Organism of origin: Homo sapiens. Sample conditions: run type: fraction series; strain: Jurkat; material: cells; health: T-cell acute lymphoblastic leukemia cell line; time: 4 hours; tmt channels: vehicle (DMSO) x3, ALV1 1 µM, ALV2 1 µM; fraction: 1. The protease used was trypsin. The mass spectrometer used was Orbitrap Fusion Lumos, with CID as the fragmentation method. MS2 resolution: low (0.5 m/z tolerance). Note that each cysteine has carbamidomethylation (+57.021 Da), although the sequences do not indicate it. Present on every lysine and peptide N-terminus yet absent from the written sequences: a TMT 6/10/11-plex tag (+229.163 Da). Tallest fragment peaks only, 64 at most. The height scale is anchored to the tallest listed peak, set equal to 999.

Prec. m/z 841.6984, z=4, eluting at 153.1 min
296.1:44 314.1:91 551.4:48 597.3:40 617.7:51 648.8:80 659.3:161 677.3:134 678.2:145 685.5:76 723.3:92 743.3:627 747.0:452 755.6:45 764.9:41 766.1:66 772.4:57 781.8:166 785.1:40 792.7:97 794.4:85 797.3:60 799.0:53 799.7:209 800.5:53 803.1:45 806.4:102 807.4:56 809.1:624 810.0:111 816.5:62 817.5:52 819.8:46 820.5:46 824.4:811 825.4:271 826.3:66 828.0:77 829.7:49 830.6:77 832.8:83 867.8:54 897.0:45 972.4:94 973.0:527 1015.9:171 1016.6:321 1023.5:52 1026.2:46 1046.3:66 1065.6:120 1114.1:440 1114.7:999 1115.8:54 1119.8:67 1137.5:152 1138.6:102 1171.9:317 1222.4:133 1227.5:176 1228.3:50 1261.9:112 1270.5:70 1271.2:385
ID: STASTFPTDPVSPLTTTLSLAHHSSAALPAR
Estimated confidence: 99%
Other possibilities: none close
PTMs: only the fixed ones
Theoretical neutral mass: 3362.7673 Da
Intensity explained: 42%
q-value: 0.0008
Protein match: Receptor-type tyrosine-protein phosphatase C (PTPRC, P08575)
Residues: 153-183
Taxon: Homo sapiens
Observed mass: 3362.764 Da
Interpreted peaks:
* 648.8 = y19^3
* 659.3 = b5-H2O or y13^2
* 677.3 = b5
* 685.5 = y7
* 743.3 = y22^3
* 772.4 = y8
* 781.8 = y23^3
* 806.4 = b6-H2O
* 807.4 = b6-H2O 13C
* 824.4 = b6
* 825.4 = b6 13C
* 972.4 = y19^2
* 1015.9 = y20^2
* 1046.3 = y10
* 1065.6 = y21^2
* 1114.1 = y22^2
* 1137.5 = b9
* 1138.6 = b9 13C
* 1171.9 = y23^2
* 1222.4 = y24^2
* 1261.9 = y25-H2O^2